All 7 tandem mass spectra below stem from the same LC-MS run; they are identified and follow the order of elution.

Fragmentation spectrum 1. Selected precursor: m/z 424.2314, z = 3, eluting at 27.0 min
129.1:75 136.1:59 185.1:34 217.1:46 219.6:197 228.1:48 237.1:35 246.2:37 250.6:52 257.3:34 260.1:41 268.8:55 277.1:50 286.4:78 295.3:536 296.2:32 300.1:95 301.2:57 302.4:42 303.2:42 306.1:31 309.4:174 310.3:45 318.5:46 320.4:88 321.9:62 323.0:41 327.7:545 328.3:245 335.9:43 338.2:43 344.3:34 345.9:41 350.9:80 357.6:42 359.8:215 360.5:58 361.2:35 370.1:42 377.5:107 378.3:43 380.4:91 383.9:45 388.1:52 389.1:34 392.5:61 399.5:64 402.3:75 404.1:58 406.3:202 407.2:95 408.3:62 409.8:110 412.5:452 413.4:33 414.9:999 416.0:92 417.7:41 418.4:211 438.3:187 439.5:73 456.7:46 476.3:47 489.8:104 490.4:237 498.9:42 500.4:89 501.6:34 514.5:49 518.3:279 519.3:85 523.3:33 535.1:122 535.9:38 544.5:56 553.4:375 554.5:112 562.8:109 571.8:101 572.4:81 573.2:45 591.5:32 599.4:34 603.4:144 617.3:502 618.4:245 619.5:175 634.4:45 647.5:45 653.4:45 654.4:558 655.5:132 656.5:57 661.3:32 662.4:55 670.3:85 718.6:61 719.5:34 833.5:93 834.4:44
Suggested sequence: YRPTVTDYKK
Confidence: almost certain
Monoisotopic mass: 1269.6717 Da | Error: +0.5 ppm | Matched intensity: 37% | Bonds covered: 6 of 9 | Neutral mass: 1269.672 Da
Interpreted peaks:
m/z 309.4: b5(2+)
m/z 327.7: y5(2+)
m/z 350.9: b6-18(2+)
m/z 359.8: b6(2+)
m/z 377.5: y6(2+)
m/z 418.4: precursor-18(3+)
m/z 438.3: y3
m/z 439.5: y3+i
m/z 476.3: y8(2+)
m/z 489.8: b8-18(2+)
m/z 518.3: b4
m/z 519.3: b4+i
m/z 553.4: y4
m/z 562.8: b9(2+)
m/z 617.3: b5
m/z 618.4: b5+i
m/z 654.4: y5
m/z 655.5: y5+i
m/z 833.5: b7
m/z 834.4: b7+i

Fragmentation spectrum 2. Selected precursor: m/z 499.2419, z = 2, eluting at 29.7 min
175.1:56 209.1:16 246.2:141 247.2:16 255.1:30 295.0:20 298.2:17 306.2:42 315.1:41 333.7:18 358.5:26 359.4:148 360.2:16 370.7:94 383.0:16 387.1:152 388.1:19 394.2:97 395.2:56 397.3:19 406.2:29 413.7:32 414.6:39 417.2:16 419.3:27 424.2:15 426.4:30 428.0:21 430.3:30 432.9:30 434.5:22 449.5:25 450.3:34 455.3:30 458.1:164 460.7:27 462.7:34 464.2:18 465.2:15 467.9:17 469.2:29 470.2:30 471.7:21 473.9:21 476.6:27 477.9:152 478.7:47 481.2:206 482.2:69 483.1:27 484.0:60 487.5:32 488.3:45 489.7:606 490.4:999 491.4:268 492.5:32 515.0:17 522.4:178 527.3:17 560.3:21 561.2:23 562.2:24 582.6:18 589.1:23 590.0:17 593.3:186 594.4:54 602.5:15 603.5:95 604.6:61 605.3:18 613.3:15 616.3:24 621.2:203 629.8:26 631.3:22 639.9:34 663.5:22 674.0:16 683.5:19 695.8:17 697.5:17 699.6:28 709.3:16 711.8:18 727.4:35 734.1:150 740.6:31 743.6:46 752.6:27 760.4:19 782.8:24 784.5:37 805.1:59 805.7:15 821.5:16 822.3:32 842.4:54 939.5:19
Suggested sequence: EGAM(+15.99)AYLAR
Confidence: almost certain
Monoisotopic mass: 996.4699 Da | Error: -0.6 ppm | Matched intensity: 39% | Bonds covered: 6 of 8 | Neutral mass: 996.469 Da
Interpreted peaks:
m/z 175.1: y1
m/z 246.2: y2
m/z 359.4: y3
m/z 370.7: y6(2+)
m/z 387.1: b4-18
m/z 388.1: b4-18+i
m/z 458.1: b5-18
m/z 490.4: precursor-18(2+)
m/z 522.4: y4
m/z 593.3: y5
m/z 594.4: y5+i
m/z 621.2: b6-18

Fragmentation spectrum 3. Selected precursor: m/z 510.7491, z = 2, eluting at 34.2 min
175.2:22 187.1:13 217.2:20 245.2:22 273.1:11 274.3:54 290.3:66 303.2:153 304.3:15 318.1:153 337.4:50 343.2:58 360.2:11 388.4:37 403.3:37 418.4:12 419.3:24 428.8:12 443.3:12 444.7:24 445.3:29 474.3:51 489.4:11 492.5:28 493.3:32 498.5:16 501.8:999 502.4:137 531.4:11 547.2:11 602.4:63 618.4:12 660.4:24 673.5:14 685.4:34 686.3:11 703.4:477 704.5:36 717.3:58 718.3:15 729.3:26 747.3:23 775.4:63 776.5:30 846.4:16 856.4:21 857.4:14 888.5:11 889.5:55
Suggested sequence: MWTQAEVR
Confidence: almost certain
Monoisotopic mass: 1019.4859 Da | Error: -2.2 ppm | Matched intensity: 69% | Bonds covered: 7 of 7 | Neutral mass: 1019.484 Da
Interpreted peaks:
m/z 175.2: y1
m/z 274.3: y2
m/z 290.3: a2
m/z 318.1: b2
m/z 403.3: y3
m/z 419.3: b3
m/z 445.3: y7(2+)
m/z 474.3: y4
m/z 501.8: precursor-18(2+)
m/z 602.4: y5
m/z 685.4: y6-18
m/z 703.4: y6
m/z 704.5: y6+i
m/z 729.3: b6-18
m/z 747.3: b6
m/z 889.5: y7

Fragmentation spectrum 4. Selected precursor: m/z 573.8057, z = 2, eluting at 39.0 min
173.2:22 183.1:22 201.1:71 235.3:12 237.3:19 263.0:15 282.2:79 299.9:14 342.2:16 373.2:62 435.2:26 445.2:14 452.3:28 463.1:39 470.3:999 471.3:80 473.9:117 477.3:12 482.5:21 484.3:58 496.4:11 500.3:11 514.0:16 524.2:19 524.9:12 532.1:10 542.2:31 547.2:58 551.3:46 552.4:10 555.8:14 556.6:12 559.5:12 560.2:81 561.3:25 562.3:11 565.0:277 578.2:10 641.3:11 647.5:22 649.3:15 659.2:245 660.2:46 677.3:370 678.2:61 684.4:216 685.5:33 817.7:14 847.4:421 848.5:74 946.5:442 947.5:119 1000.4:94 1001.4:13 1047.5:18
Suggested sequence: VTVYDVPPEK
Confidence: almost certain
Monoisotopic mass: 1145.5968 Da | Error: +0.0 ppm | Matched intensity: 89% | Bonds covered: 6 of 9 | Neutral mass: 1145.597 Da
Interpreted peaks:
m/z 173.2: a2
m/z 183.1: b2-18
m/z 201.1: b2
m/z 282.2: b3-18
m/z 373.2: y3
m/z 435.2: a4
m/z 452.3: y4-18
m/z 463.1: b4
m/z 470.3: y4
m/z 471.3: y4+i
m/z 473.9: y8(2+)
m/z 551.3: y5-18
m/z 560.2: b5-18
m/z 561.3: b5-18+i
m/z 565.0: precursor-18(2+)
m/z 659.2: b6-18
m/z 660.2: b6-18+i
m/z 677.3: b6
m/z 678.2: b6+i
m/z 684.4: y6
m/z 685.5: y6+i
m/z 847.4: y7
m/z 848.5: y7+i
m/z 946.5: y8
m/z 947.5: y8+i
m/z 1000.4: b9
m/z 1001.4: b9+i

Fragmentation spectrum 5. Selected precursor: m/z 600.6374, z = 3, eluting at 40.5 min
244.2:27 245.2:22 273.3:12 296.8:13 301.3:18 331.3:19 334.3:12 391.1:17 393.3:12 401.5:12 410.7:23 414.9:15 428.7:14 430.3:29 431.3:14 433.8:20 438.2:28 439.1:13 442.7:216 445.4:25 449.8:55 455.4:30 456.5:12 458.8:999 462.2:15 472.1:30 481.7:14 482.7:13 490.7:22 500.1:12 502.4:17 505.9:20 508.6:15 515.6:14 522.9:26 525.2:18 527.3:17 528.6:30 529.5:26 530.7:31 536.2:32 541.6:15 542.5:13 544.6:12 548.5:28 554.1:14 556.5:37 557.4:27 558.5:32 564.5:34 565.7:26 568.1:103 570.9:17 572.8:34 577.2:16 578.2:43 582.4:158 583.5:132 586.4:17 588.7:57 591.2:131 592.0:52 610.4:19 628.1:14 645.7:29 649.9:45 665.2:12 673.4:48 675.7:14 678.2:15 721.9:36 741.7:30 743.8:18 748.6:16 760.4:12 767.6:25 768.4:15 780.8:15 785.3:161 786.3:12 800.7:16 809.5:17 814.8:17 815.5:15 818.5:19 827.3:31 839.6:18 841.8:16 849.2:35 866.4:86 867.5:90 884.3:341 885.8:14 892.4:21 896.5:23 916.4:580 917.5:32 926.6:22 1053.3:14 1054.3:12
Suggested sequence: QVNISGEGVPAM(+15.99)VGSGPGK
Confidence: almost certain
Monoisotopic mass: 1798.8883 Da | Error: +1.1 ppm | Matched intensity: 58% | Bonds covered: 4 of 18 | Neutral mass: 1798.890 Da
Interpreted peaks:
m/z 438.2: b4-17
m/z 442.7: b9(2+)
m/z 455.4: b4
m/z 456.5: b4+i
m/z 458.8: y10(2+)
m/z 582.4: b6-17
m/z 591.2: b12-18(2+)
m/z 649.9: b13(2+)
m/z 673.4: y15(2+)
m/z 785.3: b8
m/z 786.3: b8+i
m/z 866.4: b9-18
m/z 884.3: b9
m/z 916.4: y10
m/z 917.5: y10+i

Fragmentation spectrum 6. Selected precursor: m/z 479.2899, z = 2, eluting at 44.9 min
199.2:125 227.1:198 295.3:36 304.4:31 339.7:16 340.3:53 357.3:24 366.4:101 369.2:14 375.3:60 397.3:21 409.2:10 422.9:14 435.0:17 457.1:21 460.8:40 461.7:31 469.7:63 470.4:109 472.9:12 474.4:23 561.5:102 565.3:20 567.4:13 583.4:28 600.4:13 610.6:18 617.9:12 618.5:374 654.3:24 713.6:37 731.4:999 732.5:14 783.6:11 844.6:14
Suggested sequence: LLLGSVAER
Confidence: almost certain
Monoisotopic mass: 956.5655 Da | Error: -0.2 ppm | Matched intensity: 85% | Bonds covered: 6 of 8 | Neutral mass: 956.565 Da
Interpreted peaks:
m/z 199.2: a2
m/z 227.1: b2
m/z 304.4: y2
m/z 340.3: b3
m/z 366.4: y7(2+)
m/z 375.3: y3
m/z 397.3: b4
m/z 470.4: precursor-18(2+)
m/z 474.4: y4
m/z 561.5: y5
m/z 583.4: b6
m/z 618.5: y6
m/z 654.3: b7
m/z 713.6: y7-18
m/z 731.4: y7
m/z 732.5: y7+i

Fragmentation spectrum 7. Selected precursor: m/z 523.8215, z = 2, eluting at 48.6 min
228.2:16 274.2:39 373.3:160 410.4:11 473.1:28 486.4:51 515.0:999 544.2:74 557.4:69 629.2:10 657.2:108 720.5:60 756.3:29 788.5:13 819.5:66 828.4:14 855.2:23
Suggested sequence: QVVYAVIVR
Confidence: almost certain
Monoisotopic mass: 1045.6284 Da | Error: +0.0 ppm | Matched intensity: 78% | Bonds covered: 5 of 8 | Neutral mass: 1045.628 Da
Interpreted peaks:
m/z 228.2: b2
m/z 274.2: y2
m/z 486.4: y4
m/z 515.0: precursor-18(2+)
m/z 544.2: b5-17
m/z 557.4: y5
m/z 720.5: y6
m/z 819.5: y7

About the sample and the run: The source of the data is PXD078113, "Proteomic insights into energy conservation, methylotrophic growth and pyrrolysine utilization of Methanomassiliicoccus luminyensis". This one is from Methanomassiliicoccus luminyensis B10. The study compares the proteome of the hydrogen-dependent methylotrophic methanogen Methanomassiliicoccus luminyensis grown on different methyl substrates (methanol, methanol plus acetate, methanol plus trimethylamine, trimethylamine alone) in triplicate cultures. It examines methyltransferases, energy conservation complexes and pyrrolysine utilization, including amber codon readthrough. Conditions of this sample: strain: B10 (DSM 25720); material: cell pellet; medium: Mpt1 medium with 16.7 mM trimethylamine; setting: anoxic batch culture, H2/CO2 80:20, 37 °C, dark; time: early exponential growth phase; extract: whole-cell protein, SDS-PAGE in-gel digest. Digested with trypsin. Instrument: LTQ Orbitrap, CID. Fragment m/z values are accurate only to about 0.5.